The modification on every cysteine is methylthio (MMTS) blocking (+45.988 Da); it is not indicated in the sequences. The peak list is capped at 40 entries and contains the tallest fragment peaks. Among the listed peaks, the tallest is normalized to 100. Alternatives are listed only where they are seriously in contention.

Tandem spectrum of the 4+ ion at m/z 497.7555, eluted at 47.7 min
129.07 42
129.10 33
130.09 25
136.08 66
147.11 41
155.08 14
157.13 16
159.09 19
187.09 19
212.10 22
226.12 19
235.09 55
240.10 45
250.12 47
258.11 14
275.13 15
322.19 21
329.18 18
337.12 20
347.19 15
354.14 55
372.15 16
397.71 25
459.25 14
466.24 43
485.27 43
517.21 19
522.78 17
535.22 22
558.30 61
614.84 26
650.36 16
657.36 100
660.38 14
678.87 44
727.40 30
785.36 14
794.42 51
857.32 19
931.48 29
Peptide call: none found

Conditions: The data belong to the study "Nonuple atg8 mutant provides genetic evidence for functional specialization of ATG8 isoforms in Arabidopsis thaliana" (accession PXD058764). Taxon: Arabidopsis thaliana. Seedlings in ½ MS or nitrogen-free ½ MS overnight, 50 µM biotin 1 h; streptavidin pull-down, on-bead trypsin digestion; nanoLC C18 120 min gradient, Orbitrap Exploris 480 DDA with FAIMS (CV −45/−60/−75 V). The sample: strain: Col-0; material: seedlings, 7-day-old; extract: streptavidin pull-down of biotinylated proteins, on-bead trypsin digest. The peptides come from proteins digested with trypsin. Recorded with HCD fragmentation (instrument: Orbitrap Exploris 480).